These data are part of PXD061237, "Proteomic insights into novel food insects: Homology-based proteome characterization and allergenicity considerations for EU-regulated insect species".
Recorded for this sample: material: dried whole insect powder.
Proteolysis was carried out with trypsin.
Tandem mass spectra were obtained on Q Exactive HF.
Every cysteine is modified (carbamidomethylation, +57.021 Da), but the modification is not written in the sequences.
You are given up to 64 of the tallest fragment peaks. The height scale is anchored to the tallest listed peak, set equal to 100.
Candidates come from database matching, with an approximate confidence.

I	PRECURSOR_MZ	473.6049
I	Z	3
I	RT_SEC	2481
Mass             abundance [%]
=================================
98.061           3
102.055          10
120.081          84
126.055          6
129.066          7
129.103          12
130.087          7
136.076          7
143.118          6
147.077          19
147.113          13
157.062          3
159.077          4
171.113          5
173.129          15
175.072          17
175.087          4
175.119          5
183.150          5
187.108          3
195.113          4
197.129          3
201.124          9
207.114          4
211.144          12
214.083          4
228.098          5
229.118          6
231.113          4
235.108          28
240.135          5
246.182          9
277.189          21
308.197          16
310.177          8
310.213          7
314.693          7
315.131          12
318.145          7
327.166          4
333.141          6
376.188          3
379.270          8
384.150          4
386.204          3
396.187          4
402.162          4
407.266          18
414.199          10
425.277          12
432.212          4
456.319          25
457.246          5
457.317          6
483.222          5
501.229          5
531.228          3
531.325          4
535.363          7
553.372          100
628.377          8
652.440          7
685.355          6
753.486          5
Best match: SSGTVSFTVPPLVK
Posterior probability: 99%
Close rivals: nothing close
Mods: none | Molecular formula: C65H107N15O20 | Calculated mass: 1417.7817 Da | Precursor error: +7.9 ppm | Bonds covered: 9 of 13 | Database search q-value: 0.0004 | Protein match: Vitellogenin B (A0A4Y5R7W2) | Protein positions: 527-540
What each peak is:
- y5+, 553.372
- imm. F, 120.081
- SF internal, 235.108
- y4+, 456.319
- y5++, 277.189
- a2+, 147.077
- VPPL internal, 407.266
- b2+, 175.072
- PPL internal, 308.197
- TV-CO internal, 173.129
- y1+, 147.113
- y1-H2O+, 129.103
- b4-H2O+, 315.131
- PL internal, 211.144
- b5-H2O+, 414.199
- y2+, 246.182
- TV internal, 201.124
- y6+, 652.440
- y1-NH3+, 130.087
- PLV internal, 310.213
- b4+, 333.141
- PL-CO internal, 183.150
- y7+, 753.486
- b6-H2O+, 501.229
- b3-H2O+, 214.083
- SF-CO internal, 207.114
- PP internal, 195.113
- GT internal, 159.077
- b5+, 432.212
- VS internal, 187.108
- b2-H2O+, 157.062
- VP internal, 197.129